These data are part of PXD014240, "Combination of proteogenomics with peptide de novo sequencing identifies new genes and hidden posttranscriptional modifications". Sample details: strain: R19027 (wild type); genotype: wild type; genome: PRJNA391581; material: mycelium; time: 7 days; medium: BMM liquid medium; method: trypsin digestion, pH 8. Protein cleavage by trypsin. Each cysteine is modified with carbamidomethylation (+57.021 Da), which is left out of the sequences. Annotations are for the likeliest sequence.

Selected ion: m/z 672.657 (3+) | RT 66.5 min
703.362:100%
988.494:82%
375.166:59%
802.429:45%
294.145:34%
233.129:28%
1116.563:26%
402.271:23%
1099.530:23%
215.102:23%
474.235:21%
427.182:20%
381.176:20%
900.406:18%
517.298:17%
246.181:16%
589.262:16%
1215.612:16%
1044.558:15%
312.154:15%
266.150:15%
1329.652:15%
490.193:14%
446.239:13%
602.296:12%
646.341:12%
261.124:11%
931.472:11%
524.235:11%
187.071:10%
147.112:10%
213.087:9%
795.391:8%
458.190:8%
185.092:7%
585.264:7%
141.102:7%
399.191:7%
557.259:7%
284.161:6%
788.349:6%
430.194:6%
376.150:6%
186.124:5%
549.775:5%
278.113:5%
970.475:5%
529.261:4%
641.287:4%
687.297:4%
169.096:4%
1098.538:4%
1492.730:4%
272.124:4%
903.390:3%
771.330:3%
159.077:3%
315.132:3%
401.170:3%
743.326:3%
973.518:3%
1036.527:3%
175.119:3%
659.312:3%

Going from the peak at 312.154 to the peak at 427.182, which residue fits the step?
Observed difference: 115.028. Matching residue: aspartate (D). Residue mass: 115.027.

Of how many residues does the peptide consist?
The peptide is 19 residues long.

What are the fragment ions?
147.112 (y1+), 246.181 (y2+), 402.271 (y4+), 517.298 (y5+), 646.341 (y6+), 703.362 (y7+), 802.429 (y8+), 931.472 (y9+), 988.494 (y10+), 1116.563 (y11+), 1215.612 (y12+), 1329.652 (y13+), 1492.730 (y14+), 795.391 (y15++), 213.087 (b2+), 312.154 (b3+), 427.182 (b4+), 524.235 (b5+), 687.297 (b6+), 900.406 (b8+), 970.475 (y10-H2O+), 1098.538 (y11-H2O+), 1099.530 (y11-NH3+), 549.775 (y11-H2O++), 294.145 (b3-H2O+), 185.092 (a2+), 284.161 (a3+), 159.077 (int(GE-CO)), 187.071 (int(GE)), 215.102 (int(VD)), 233.129 (int(PY-CO)), 261.124 (int(PY)), 272.124 (int(DGV)), 278.113 (int(YN)), 315.132 (int(QGE)), 375.166 (int(PYN)), 376.150 (int(DPY)), 474.235 (int(PYNV)), 490.193 (int(DPYN)), 602.296 (int(PYNVQ)), 659.312 (int(PYNVQG))

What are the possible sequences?
(pyro)-QTVDPYNVQGEVGEDGVVK
Posterior probability: 99%

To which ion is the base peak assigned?
The m/z 703.362 peak is y7+, meaning the last 7 residues (GEDGVVK), charge 1+.

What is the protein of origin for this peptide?
Tryptophan--tRNA ligase, cytoplasmic (SMACR_06611, A0A8S8ZID7), residues 27 to 45.